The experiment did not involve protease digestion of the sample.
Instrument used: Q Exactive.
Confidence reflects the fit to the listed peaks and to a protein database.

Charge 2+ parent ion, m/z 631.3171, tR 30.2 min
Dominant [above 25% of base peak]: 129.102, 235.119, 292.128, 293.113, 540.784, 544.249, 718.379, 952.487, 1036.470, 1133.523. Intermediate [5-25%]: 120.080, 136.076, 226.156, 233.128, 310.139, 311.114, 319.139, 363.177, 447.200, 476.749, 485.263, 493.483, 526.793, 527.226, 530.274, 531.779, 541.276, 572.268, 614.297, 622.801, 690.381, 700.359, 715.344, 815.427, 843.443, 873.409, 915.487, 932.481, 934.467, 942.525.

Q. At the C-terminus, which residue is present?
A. Residue: tyrosine (Y).

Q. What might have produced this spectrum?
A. KPYESIPHQY
P(correct): 99%

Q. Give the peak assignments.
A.
136.08 → immonium Y
226.16 → b2
235.12 → int PH
292.13 → y2-18
293.11 → y2-17
310.14 → y2
363.18 → int PHQ
447.20 → y3
476.75 → b8(2+)
527.23 → y4-17
531.78 → b9-18(2+)
540.78 → b9(2+)
544.25 → y4
622.80 → precursor-17(2+)
690.38 → a6
700.36 → b6-18
718.38 → b6
815.43 → b7
873.41 → y7
934.47 → b8-18
952.49 → b8
1036.47 → y8
1133.52 → y9